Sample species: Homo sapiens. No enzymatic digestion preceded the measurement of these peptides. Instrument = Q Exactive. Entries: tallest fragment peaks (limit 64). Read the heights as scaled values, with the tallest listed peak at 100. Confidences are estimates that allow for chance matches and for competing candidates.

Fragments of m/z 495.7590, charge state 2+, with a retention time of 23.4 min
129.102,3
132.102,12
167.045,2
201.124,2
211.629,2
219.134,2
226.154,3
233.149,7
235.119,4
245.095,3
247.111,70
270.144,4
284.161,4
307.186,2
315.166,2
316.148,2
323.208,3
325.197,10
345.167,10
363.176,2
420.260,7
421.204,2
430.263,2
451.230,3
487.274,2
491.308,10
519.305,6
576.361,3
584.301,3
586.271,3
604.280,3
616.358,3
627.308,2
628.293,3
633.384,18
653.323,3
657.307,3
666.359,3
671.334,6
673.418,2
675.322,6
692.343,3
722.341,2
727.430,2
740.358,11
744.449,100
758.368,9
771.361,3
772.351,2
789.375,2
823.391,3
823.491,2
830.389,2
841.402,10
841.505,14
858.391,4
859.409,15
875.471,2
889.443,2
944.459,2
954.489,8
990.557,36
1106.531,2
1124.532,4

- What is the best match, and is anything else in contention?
  KPVDGSSSTL
Match confidence: very high, 99%
Competing matches: n/a

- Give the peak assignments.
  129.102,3 ?
132.102,12 y1
167.045,2 ?
201.124,2 ?
211.629,2 ?
219.134,2 ?
226.154,3 b2
233.149,7 y2
235.119,4 ?
245.095,3 ?
247.111,70 ?
270.144,4 ?
284.161,4 ?
307.186,2 ?
315.166,2 ?
316.148,2 ?
323.208,3 ?
325.197,10 ?
345.167,10 ?
363.176,2 ?
420.260,7 ?
421.204,2 b9-H2O²⁺
430.263,2 ?
451.230,3 ?
487.274,2 ?
491.308,10 ?
519.305,6 ?
576.361,3 ?
584.301,3 b6
586.271,3 ?
604.280,3 ?
616.358,3 ?
627.308,2 ?
628.293,3 ?
633.384,18 ?
653.323,3 b7-H2O
657.307,3 ?
666.359,3 ?
671.334,6 b7
673.418,2 ?
675.322,6 ?
692.343,3 ?
722.341,2 ?
727.430,2 ?
740.358,11 b8-H2O
744.449,100 ?
758.368,9 b8
771.361,3 ?
772.351,2 ?
789.375,2 ?
823.391,3 ?
823.491,2 ?
830.389,2 ?
841.402,10 b9-H2O
841.505,14 ?
858.391,4 ?
859.409,15 b9
875.471,2 ?
889.443,2 ?
944.459,2 ?
954.489,8 ?
990.557,36 ?
1106.531,2 ?
1124.532,4 ?
Probably mixed in: APRPPPKPM, charge 2, m/z 495.78; its peaks: y2 247.111, b3 325.197, b5 519.305, b6 616.358, y6 666.359, b7 744.449, b8 841.505